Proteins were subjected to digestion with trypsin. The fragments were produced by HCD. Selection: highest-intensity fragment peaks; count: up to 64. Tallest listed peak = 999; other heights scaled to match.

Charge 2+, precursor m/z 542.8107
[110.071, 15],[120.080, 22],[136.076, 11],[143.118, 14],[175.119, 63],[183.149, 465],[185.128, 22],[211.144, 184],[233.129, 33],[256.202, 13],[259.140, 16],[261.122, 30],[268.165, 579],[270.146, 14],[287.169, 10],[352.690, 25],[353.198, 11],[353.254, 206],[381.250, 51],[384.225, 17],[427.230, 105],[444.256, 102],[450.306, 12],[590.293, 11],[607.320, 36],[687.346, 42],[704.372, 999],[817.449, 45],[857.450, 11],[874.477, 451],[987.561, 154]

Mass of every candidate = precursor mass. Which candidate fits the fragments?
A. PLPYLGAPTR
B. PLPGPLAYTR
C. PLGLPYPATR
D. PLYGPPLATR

Option C. Counting the matched b and y ions gives 5 for A, 4 for B, 11 for C and 4 for D.

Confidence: 0.99
Explained peaks: 704.37 is y6, 268.17 is b3, 183.15 is a2, 874.48 is y8, 353.25 is a4, 211.14 is b2, 987.56 is y9, 427.23 is y4-NH3, 444.26 is y4, 175.12 is y1, 381.25 is b4, 817.45 is y7, 687.35 is y6-NH3, 607.32 is y5, 233.13 is int PY-CO, 261.12 is int PY, 352.69 is y6²⁺, 259.14 is y2-NH3, 270.15 is int PAT, 136.08 is Imm-Y, 857.45 is y8-NH3, 590.29 is y5-NH3